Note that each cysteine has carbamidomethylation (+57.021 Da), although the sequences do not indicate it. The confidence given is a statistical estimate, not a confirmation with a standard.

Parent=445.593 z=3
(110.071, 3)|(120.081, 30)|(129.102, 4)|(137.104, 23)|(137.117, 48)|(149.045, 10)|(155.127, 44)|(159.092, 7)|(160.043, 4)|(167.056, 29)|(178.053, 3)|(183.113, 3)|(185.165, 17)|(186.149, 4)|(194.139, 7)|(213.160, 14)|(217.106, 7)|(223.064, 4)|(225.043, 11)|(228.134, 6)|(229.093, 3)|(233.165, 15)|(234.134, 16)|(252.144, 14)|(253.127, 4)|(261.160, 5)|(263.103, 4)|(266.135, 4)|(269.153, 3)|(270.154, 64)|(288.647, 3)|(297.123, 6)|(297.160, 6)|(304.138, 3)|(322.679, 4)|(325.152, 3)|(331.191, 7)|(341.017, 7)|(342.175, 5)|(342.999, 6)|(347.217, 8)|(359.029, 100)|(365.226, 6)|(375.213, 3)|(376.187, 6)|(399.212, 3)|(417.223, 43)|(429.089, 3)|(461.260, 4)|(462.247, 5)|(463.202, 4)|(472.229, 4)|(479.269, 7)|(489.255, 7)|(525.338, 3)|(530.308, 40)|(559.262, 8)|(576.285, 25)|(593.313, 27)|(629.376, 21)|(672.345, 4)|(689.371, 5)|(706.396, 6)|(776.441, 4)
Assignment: DK[Label:13C(6)15N(2)]LNNLVLFDK[Label:13C(6)15N(2)]
Match probability: 99%
Modifications: a heavy SILAC label on K2 and a heavy SILAC label on K11
Bonds covered: 9 of 10
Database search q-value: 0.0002
Fragment ions: 270.154 y2, 137.117 y1-18, 155.127 y1, 417.223 y3, 530.308 y4, 120.081 immonium F, 593.313 b5, 576.285 b5-17, 629.376 y5, 185.165 int LV-28, 234.134 b2-18, 233.165 int LF-28, 252.144 b2, 213.160 int LV, 347.217 b3-18, 479.269 b4, 706.396 b6, 297.160 b5^2, 376.187 int LFD, 365.226 b3, 228.134 int LN, 689.371 b6-17, 261.160 int LF, 462.247 b4-17, 342.175 int LNN, 263.103 int FD, 461.260 b4-18, 253.127 y2-17, 288.647 b5-17^2, 229.093 int NN, 399.212 y3-18

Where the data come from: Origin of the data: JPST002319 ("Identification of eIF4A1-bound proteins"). The sample comes from Homo sapiens. The study identifies proteins bound to the translation initiation factor eIF4A1 in HEK293 cells. Lysates from unlabelled naive cells and heavy-labelled cells expressing SBP-tagged eIF4A1 were subjected to streptavidin pulldown and pooled for a single SILAC LC-MS/MS analysis. Experimental condition: strain: HEK293; material: cells; extract: streptavidin pulldown; silac mix: light naive cells vs heavy SBP-tagged eIF4A1-expressing cells. Peptides were produced with trypsin as the protease. Instrument: Q Exactive.